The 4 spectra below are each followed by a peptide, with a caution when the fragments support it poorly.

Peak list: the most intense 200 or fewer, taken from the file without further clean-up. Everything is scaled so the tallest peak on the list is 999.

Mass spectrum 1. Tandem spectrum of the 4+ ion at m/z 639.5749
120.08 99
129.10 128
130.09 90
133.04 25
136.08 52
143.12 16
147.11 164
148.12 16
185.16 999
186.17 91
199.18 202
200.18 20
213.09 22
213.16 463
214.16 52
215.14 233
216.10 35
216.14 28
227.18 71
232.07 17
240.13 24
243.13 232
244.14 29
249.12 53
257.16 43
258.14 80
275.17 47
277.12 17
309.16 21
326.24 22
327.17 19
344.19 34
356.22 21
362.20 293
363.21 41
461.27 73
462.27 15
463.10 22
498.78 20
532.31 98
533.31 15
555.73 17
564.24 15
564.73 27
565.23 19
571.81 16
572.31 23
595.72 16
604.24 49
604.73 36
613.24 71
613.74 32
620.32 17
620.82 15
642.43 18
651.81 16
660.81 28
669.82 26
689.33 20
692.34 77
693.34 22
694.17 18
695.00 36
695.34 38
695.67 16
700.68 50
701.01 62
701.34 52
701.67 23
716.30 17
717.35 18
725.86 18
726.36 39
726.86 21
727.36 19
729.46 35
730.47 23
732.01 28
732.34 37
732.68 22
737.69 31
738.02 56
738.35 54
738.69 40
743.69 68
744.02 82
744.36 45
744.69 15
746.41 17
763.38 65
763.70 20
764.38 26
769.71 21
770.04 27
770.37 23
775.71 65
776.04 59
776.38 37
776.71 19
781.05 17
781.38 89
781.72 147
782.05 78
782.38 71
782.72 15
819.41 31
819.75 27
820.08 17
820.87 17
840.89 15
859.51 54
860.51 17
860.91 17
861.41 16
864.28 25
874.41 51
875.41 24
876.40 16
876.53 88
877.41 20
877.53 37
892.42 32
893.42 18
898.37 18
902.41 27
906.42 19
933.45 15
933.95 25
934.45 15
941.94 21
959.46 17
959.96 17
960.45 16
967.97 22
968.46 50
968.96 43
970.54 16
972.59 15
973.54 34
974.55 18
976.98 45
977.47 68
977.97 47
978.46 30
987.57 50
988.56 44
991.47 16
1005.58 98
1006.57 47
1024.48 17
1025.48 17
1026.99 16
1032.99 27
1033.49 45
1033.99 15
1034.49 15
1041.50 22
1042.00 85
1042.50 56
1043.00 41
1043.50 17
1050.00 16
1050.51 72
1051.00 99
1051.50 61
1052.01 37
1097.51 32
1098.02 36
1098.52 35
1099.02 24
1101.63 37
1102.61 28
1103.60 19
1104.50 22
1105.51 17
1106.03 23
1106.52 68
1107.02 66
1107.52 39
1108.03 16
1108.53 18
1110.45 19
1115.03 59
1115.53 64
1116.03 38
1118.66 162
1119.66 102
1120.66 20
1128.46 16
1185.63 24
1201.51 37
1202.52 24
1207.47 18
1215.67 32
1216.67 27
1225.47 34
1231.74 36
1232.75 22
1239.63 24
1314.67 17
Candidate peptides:
* VLIEFSLLRLENPDEAC[Carbamidomethyl]AVSQK plus an aluminium ion in place of three protons (+23.958 Da), site not determined (0.90)
Fragment ions: 185.16 a2, 213.16 b2, 362.20 y3, 215.14 internal-IE-28, 243.13 internal-IE, 199.18 internal-LI-28, 147.11 y1, 781.72 y20^3, 129.10 y1-18, 120.08 F immonium, 532.31 y5, 186.17 a2 M+1, 130.09 y1-17, 1042.00 y18-18^2, 258.14 y2-17, 782.05 y20^3 M+1, 692.34 y6, 461.27 y4, 613.24 y11-17^2, 227.18 internal-LI, 782.38 y20^3 M+2, 977.47 y17^2, 1106.52 y19-18^2, 1107.02 y19-18^2 M+1, 763.38 y7, 1042.50 y18-18^2 M+1, 249.12 internal-EF-28, 214.16 b2 M+1, 874.41 y8-18, 968.46 y17-18^2, 977.97 y17^2 M+1, 275.17 y2, 257.16 y2-18, 968.96 y17-18^2 M+1, 1043.00 y18-18^2 M+2, 363.21 y3 M+1, 1107.52 y19-18^2 M+2, 216.10 internal-SQ, 1225.47 y11-17, 344.19 y3-18, 892.42 y8, 613.74 y11-17^2 M+1, 819.41 y21^3, 244.14 internal-IE M+1, 216.14 internal-IE-28 M+1, 564.73 y10^2, 819.75 y21^3 M+1, 764.38 y7 M+1, 133.04 C(cam) immonium, 933.95 y16^2, 875.41 y8-18 M+1, 693.34 y6 M+1, 326.24 b3, 356.22 internal-LIE, 877.41 y15^2, 200.18 internal-LI-28 M+1, 1110.45 y10-18, 565.23 y10^2 M+1, 893.42 y8 M+1, 277.12 internal-EF, 555.73 y10-18^2, 1043.50 y18-18^2 M+3, 820.87 y14^2, 820.08 y21^3 M+2, 232.07 internal-AC[Carbamidomethyl], 148.12 y1 M+1, 1128.46 y10, 1108.03 y19-18^2 M+3, 782.72 y20^3 M+3, 462.27 y4 M+1, 934.45 y16^2 M+1, 533.31 y5 M+1

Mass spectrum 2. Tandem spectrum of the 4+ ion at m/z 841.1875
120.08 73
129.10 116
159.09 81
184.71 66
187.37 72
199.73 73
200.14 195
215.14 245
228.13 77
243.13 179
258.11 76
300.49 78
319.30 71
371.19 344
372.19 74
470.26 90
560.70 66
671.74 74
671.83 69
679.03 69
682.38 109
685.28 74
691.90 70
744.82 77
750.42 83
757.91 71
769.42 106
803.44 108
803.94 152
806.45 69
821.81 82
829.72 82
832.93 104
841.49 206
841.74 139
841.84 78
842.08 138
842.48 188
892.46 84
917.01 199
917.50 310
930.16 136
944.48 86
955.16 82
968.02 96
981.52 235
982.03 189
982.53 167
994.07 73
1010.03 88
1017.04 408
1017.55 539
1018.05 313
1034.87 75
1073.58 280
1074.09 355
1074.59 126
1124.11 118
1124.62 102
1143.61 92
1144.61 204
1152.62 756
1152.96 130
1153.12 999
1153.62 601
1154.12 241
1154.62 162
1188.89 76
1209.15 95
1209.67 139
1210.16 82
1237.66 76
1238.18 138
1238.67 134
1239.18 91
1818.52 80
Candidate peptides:
* LEQVSSDEGIGTLAENLLEALREH[Carbamidomethyl]PDVNKK (0.20)
* LEQVSSDEGIGTLAENLLEALRE[Carbamidomethyl]HPDVNKK (0.05)
* LEQVSSDEGIGTLAENLLEALREHPDVNK[Carbamidomethyl]K (0.05)
The peaks do not settle the modification site.
Fragment ions for the first candidate: 1153.12 y20^2 M+1, 1152.62 y20^2, 1153.62 y20^2 M+2, 1017.55 y17^2 M+1, 1017.04 y17^2, 1074.09 y18^2 M+1, 371.19 b3, 1018.05 y17^2 M+2, 1073.58 y18^2, 215.14 a2, 1154.12 y20^2 M+3, 981.52 y16^2, 917.01 y15^2, 200.14 internal-QV-28, 982.03 y16^2 M+1, 243.13 b2, 982.53 y16^2 M+2, 803.94 y13^2 M+1, 1074.59 y18^2 M+2, 1124.11 y19^2, 129.10 y1-18, 682.38 y11^2, 803.44 y13^2, 1124.62 y19^2 M+1, 1209.15 y21^2, 1143.61 y20-18^2, 470.26 b4, 228.13 internal-QV, 258.11 internal-EQ, 1237.66 y22^2, 372.19 b3 M+1, 806.45 y21^3

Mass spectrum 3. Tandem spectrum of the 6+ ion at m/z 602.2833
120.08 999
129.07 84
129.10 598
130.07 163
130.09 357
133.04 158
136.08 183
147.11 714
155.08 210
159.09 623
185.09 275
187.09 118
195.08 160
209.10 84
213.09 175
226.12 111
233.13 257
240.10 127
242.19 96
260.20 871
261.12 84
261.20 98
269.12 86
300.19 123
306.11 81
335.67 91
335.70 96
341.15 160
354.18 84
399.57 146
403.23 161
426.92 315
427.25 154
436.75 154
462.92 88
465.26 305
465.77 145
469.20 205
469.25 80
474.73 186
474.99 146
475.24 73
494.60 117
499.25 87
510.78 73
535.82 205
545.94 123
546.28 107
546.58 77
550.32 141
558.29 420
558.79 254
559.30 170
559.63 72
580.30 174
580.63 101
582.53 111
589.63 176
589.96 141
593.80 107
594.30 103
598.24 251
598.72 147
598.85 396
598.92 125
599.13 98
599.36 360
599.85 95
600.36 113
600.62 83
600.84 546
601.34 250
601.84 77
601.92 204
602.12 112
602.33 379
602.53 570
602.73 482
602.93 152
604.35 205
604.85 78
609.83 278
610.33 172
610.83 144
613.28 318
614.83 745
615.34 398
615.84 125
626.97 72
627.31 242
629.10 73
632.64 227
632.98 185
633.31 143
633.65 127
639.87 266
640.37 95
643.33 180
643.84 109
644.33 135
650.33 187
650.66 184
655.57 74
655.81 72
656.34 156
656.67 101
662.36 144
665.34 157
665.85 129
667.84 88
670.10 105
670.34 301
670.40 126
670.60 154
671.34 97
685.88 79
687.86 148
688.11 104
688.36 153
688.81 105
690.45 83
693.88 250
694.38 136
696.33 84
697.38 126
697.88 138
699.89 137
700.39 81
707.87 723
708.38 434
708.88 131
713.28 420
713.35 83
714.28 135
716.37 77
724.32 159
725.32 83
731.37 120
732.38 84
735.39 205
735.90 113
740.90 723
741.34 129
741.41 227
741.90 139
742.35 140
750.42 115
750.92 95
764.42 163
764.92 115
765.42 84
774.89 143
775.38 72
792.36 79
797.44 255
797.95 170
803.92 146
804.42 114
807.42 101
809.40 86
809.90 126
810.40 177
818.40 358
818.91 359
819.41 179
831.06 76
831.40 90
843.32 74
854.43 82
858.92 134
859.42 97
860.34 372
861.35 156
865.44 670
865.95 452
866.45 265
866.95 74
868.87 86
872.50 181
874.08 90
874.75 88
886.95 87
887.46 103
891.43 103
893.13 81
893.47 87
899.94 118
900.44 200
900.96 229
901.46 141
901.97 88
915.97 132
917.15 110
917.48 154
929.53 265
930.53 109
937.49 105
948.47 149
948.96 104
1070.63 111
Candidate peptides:
* DPQQEDFLQGRMPGNPYSSNEPGIGPLMRDIK with a sodium ion in place of a proton (+21.982 Da); the site is not settled (0.90)
Fragment ions: 120.08 F immonium, 260.20 y2, 147.11 y1, 129.10 y1-18, 713.28 b6, 598.85 y11^2, 860.34 b7, 818.91 y15^2 M+1, 818.40 y15^2, 130.09 y1-17, 465.26 y8^2, 185.09 a2, 929.53 y8, 598.24 b5, 632.64 y17^3, 469.20 b4, 900.44 y16^2 M+1, 632.98 y17^3 M+1, 136.08 Y immonium, 872.50 y7, 819.41 y15^2 M+2, 810.40 y15-17^2 M+1, 213.09 b2, 195.08 b2-18, 341.15 b3, 665.34 y12-18^2, 861.35 b7 M+1, 436.75 y7^2, 948.47 y17^2, 399.57 y11^3, 465.77 y8^2 M+1, 662.36 y5, 633.31 y17^3 M+2, 774.89 y14^2, 550.32 y10^2, 714.28 b6 M+1, 665.85 y12-18^2 M+1, 633.65 y17^3 M+3, 809.90 y15-17^2, 545.94 y15^3, 731.37 y13^2, 899.94 y16^2, 930.53 y8 M+1, 546.28 y15^3 M+1, 948.96 y17^2 M+1, 891.43 y16-17^2, 261.20 y2 M+1, 242.19 y2-18, 269.12 internal-PGN, 809.40 y15-18^2, 354.18 internal-PQQ, 306.11 internal-E[Cation:Na]PG, 843.32 b7-17, 775.38 y14^2 M+1

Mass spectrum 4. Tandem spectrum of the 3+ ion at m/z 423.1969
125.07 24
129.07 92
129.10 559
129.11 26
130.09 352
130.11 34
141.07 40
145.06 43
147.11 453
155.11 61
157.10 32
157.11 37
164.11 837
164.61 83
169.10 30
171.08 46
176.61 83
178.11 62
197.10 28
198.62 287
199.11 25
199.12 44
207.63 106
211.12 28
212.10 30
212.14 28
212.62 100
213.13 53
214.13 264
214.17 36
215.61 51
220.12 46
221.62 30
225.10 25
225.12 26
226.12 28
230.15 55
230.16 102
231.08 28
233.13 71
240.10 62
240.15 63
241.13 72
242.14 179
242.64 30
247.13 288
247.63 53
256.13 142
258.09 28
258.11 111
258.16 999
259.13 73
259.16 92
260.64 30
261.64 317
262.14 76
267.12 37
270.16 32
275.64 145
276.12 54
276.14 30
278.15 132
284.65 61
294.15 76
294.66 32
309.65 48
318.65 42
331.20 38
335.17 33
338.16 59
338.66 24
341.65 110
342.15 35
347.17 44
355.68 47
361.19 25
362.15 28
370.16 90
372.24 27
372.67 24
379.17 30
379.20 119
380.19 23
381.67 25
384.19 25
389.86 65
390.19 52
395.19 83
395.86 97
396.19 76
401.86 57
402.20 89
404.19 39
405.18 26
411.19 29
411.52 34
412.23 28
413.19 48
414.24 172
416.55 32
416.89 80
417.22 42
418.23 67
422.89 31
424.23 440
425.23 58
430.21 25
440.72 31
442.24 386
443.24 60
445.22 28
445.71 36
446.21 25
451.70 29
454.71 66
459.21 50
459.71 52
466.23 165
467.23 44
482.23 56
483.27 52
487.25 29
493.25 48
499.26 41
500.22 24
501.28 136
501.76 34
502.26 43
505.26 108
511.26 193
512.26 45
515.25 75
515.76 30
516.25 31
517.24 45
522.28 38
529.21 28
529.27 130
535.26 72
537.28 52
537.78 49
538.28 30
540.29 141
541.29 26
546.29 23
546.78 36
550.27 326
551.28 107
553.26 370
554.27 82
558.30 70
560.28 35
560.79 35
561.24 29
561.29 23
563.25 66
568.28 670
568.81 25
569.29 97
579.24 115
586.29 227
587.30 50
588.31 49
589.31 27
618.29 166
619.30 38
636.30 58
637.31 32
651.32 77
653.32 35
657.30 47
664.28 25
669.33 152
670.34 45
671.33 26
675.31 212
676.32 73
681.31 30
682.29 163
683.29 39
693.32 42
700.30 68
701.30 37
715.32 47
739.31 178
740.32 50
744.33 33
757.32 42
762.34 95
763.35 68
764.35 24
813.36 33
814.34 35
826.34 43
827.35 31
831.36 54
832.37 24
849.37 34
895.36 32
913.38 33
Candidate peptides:
* RTPSS[Dehydrated]GM[Oxidation]SSTMK (0.80)
* RTPS[Dehydrated]SGM[Oxidation]SSTMK (0.05)
The peaks do not settle the modification site.
Fragment ions for the first candidate: 258.16 b2, 568.28 b6, 129.10 y1-18, 147.11 y1, 442.24 b4, 553.26 y5, 130.09 y1-17, 550.27 b6-18, 247.13 b5-18^2, 511.26 b5, 739.31 y7-18, 414.24 a4, 466.23 y4, 682.29 y6-18, 275.64 b6-18^2, 256.13 b5^2, 540.29 a6, 278.15 y2, 379.20 y3, 258.11 internal-SST-18, 341.65 y6-18^2, 551.28 b6-18 M+1, 230.16 a2, 212.62 b4-18^2, 569.29 b6 M+1, 762.34 y8-64, 259.16 b2 M+1, 370.16 y7-18^2, 554.27 y5 M+1, 651.32 b7-64, 241.13 b2-17, 535.26 y5-18, 700.30 y6, 763.35 y8-64 M+1, 240.15 b2-18, 178.11 b3^2, 284.65 b6^2, 443.24 b4 M+1, 636.30 y6-64, 401.86 precursor-64^3, 276.12 internal-SST, 247.63 b5-18^2 M+1, 483.27 a5, 740.32 y7-18 M+1, 493.25 b5-18, 715.32 b7, 512.26 b5 M+1, 467.23 y4 M+1, 826.34 y8, 693.32 y7-64, 757.32 y7, 683.29 y6-18 M+1, 701.30 y6 M+1, 342.15 y6-18^2 M+1, 849.37 y9-64, 130.11 y1-18 M+1, 913.38 y9, 637.31 y6-64 M+1, 895.36 y9-18, 169.10 b3-18^2, 221.62 b4^2, 276.14 b6-18^2 M+1, 561.24 b11^2, 541.29 a6 M+1, 129.11 a1, 199.11 internal-TP, 361.19 y3-18, 764.35 y8-64 M+2

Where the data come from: The digest was prepared with trypsin. The instrument in this experiment was Orbitrap Exploris 480; ions were fragmented by HCD.